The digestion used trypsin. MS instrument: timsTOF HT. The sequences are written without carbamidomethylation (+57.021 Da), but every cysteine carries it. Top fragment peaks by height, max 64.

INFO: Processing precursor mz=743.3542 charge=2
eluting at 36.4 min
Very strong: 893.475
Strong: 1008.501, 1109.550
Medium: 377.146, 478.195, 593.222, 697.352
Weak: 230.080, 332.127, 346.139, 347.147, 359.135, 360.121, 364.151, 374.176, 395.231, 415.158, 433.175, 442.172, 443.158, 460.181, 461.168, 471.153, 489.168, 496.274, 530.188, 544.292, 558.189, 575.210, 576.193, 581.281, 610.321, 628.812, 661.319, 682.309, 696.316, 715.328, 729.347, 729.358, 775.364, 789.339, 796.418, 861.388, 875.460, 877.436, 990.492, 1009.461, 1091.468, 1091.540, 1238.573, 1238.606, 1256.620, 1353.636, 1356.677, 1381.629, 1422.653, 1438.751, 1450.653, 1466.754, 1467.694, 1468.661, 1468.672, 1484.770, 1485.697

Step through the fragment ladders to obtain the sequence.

Given a precursor m/z of 743.3542 and a charge of 2+, the neutral mass equals 1484.694 Da.

Reading from the C-terminal end, the y series starts at water plus a proton (19.018):
y? 395.231: +376.213 = a gap, left open
y? 496.274: +101.043 = T
y? 610.321: +114.047 = N
y? 697.352: +87.031 = S
y? 796.418: +99.066 = V
y? 893.475: +97.057 = P
y? 1008.501: +115.026 = D
y? 1109.550: +101.049 = T
y? 1256.620: +147.070 = F
Remainder from the last y ion to MH+: 229.08 = tentatively D + N, order unknown

From the N-terminus, the b series, with one proton (1.007) as its origin:
b2 230.080: +229.073 = tentatively D + N, order unknown
b3 377.146: +147.066 = F
b4 478.195: +101.049 = T
b5 593.222: +115.027 = D
b7 789.339: +196.117 = tentatively P + V, order unknown
b? 1091.468: +302.129 = a gap, left open
The gap from the last b ion to the whole peptide (MH+, less water) is 376.22, which corresponds to a gap, left open

These singly charged ions give only part of the sequence: [gap 229.073]FTDPVSNT[gap 376.213].

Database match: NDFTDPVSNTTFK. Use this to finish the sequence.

229.073 = ND (calculated 229.070)
376.213 = TFK (calculated 376.211)
The peptide's calculated mass is 1484.678 Da.

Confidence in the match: 99%
Assigned peaks: 395.23 y3 | 496.27 y4 | 610.32 y5 | 697.35 y6 | 796.42 y7 | 893.48 y8 | 1008.50 y9 | 1109.55 y10 | 1256.62 y11 | 628.81 y11^2+ | 230.08 b2 | 377.15 b3 | 478.20 b4 | 593.22 b5 | 789.34 b7 | 1091.47 b10 | 875.46 y8-H2O | 990.49 y9-H2O | 1091.54 y10-H2O | 1238.61 y11-H2O | 1353.64 y12-H2O | 359.14 b3-H2O | 360.12 b3-NH3 | 460.18 b4-H2O | 461.17 b4-NH3 | 575.21 b5-H2O | 576.19 b5-NH3 | 1485.70 precursor | 346.14 internal DFT-H2O | 364.15 internal DFT